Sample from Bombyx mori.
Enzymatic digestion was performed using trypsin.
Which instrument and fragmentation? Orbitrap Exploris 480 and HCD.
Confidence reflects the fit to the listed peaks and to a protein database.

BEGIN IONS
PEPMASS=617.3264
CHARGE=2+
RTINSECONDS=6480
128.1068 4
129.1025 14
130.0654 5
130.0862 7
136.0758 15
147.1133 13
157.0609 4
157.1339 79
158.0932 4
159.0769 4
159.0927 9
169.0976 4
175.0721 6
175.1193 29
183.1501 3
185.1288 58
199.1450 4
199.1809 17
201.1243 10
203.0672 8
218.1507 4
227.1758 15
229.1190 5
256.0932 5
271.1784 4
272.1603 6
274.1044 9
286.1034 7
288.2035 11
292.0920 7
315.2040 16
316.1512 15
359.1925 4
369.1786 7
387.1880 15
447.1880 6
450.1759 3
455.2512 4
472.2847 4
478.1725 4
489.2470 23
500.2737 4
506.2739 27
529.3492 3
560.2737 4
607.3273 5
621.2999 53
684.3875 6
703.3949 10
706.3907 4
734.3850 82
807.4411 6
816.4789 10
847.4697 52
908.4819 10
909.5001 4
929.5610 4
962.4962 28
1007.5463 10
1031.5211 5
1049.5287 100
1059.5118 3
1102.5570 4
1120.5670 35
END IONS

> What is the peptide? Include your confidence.
LASDLLDW[Dioxidation]IR, 0.90

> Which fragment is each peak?
m/z 157.1339: a2
m/z 158.0932: y1-NH3
m/z 159.0769: internal AS
m/z 159.0927: imm W
m/z 175.0721: internal SD-CO
m/z 175.1193: y1
m/z 185.1288: b2
m/z 199.1809: internal LL-CO
m/z 201.1243: internal DL-CO
m/z 203.0672: internal SD
m/z 227.1758: internal LL
m/z 229.1190: internal DL
m/z 256.0932: internal ASD-H2O
m/z 271.1784: y2-NH3
m/z 272.1603: b3
m/z 274.1044: internal ASD
m/z 288.2035: y2
m/z 316.1512: internal SDL
m/z 359.1925: a4
m/z 369.1786: b4-H2O
m/z 387.1880: b4
m/z 447.1880: internal LDW[Dioxidation]
m/z 489.2470: y3-NH3
m/z 500.2737: b5
m/z 506.2739: y3
m/z 560.2737: internal LLDW[Dioxidation]
m/z 621.2999: y4
m/z 734.3850: y5
m/z 847.4697: y6
m/z 962.4962: y7
m/z 1031.5211: y8-H2O
m/z 1049.5287: y8
m/z 1102.5570: y9-H2O
m/z 1120.5670: y9

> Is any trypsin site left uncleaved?
Zero missed sites.

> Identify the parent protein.
Alpha-actinin, sarcomeric (A0A8R2HQU5), residues 315 to 324 (not unique: other genes encoding it, 2).

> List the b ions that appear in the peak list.
b2, b3, b4 and b5.

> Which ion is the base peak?
The peak at m/z 1049.5287 comes from y8, that is, the last 8 residues (SDLLDWIR), charge 1+.